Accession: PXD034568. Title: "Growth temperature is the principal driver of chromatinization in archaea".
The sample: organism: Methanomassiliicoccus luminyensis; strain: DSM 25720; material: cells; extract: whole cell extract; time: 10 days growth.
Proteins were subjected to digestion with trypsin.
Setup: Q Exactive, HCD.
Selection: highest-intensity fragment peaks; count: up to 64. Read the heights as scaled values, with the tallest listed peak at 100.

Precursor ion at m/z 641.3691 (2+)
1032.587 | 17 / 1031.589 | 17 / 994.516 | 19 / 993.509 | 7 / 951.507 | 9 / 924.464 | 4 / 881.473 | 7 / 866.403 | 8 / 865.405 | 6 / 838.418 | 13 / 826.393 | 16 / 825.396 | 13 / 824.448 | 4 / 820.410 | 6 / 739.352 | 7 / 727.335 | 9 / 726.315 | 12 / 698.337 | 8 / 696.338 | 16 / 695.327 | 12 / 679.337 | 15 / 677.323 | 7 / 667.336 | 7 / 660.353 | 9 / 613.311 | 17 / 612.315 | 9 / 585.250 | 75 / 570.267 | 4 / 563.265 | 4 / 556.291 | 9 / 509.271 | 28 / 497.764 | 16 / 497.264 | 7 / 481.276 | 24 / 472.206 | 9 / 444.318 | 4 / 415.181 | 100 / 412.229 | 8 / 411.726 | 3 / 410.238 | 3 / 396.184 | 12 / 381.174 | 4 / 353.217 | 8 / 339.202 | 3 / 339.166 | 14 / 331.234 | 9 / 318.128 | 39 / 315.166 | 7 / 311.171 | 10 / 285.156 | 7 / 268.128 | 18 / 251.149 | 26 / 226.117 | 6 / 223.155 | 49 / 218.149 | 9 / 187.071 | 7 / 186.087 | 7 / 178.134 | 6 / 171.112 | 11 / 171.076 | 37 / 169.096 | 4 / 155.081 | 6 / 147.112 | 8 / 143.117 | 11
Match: HIWSNTVILAK (0.99)
Elemental formula: C60H96N16O15; Precursor error: -0.4 ppm; Matched intensity: 20%; Source protein: IMP cyclohydrolase /phosphoribosylaminoimidazolecarboxamide formyltransferase (MMINT_00450, R9T711); Neutral mass: 1280.724 Da; Residues the ladder does not order: H1-I2, W3-T6
Matched peaks: y1 at 147.11, y2 at 218.15, a2 at 223.16, b2 at 251.15, y3 at 331.23, y4 at 444.32, b6 at 739.35, b7-H2O at 820.41, b7 at 838.42, b8 at 951.51, y9 at 1031.59, y9 iso1 at 1032.59